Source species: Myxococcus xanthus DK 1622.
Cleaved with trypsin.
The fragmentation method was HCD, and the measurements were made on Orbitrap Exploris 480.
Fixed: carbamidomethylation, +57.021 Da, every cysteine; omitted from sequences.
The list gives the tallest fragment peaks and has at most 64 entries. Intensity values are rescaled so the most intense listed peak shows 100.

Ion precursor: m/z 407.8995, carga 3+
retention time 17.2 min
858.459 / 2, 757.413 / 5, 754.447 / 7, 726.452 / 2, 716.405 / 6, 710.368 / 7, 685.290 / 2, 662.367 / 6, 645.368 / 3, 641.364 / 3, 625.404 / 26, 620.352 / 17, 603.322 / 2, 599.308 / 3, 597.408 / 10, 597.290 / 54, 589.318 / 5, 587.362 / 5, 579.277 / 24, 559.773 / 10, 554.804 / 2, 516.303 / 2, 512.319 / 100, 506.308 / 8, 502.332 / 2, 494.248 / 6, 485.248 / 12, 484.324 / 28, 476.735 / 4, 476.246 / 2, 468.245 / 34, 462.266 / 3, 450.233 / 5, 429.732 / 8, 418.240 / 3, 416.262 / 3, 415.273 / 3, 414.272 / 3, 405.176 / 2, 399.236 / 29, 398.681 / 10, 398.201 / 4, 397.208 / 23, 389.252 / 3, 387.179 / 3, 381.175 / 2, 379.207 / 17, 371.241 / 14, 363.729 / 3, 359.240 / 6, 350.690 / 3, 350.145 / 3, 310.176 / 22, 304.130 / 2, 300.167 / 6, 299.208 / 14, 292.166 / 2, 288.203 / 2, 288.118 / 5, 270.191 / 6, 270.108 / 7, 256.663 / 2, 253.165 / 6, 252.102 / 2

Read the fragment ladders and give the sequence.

At charge 3+, a precursor m/z of 407.8995 gives a neutral mass of 1220.677 Da.

y ions: C-terminus first, starting mass water plus a proton (19.018):
y2 310.176: +291.158 = a gap (could be K + Y, in either order)
y3 397.208: +87.032 = S
y4 468.245: +71.037 = A
y5 597.290: +129.045 = E
y6 710.368: +113.078 = L/I
Last y -> MH+ (whole peptide): 511.32 = a stretch that the mass alone does not identify

Starting from a proton (1.007), the b series reads from the N-terminus:
b2 270.191: +269.184 = a gap (could be L/I + R, in either order)
b3 399.236: +129.045 = E
b4 512.319: +113.083 = L/I
b5 625.404: +113.085 = L/I
b6 754.447: +129.043 = E

Partial sequence: [gap 269.184]ELLEAS[gap 291.158]. Read L as L or I.

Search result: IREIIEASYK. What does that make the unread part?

269.184 = IR (calculated 269.185)
291.158 = YK (calculated 291.158)
Total: 1220.676 Da calculated, 1220.677 Da from the precursor.

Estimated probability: 99%
Ion assignments: 512.319 is b4; 597.290 is y5; 468.245 is y4; 399.236 is b3; 484.324 is a4; 625.404 is b5; 579.277 is y5-H2O; 397.208 is y3; 310.176 is y2; 371.241 is a3; 597.408 is a5; 754.447 is b6; 270.108 is int EAS-H2O; 710.368 is y6; 253.165 is b2-NH3; 270.191 is b2; 288.118 is int EAS; 450.233 is y4-H2O; 256.663 is b4 2+; 292.166 is y2-H2O; 554.804 is y9 2+; 726.452 is a6
Another precursor seems to contribute: TMETHNFLAR (3+), giving 359.240 is y3; 506.308 is y4; 620.352 is y5; 757.413 is y6; 858.459 is y7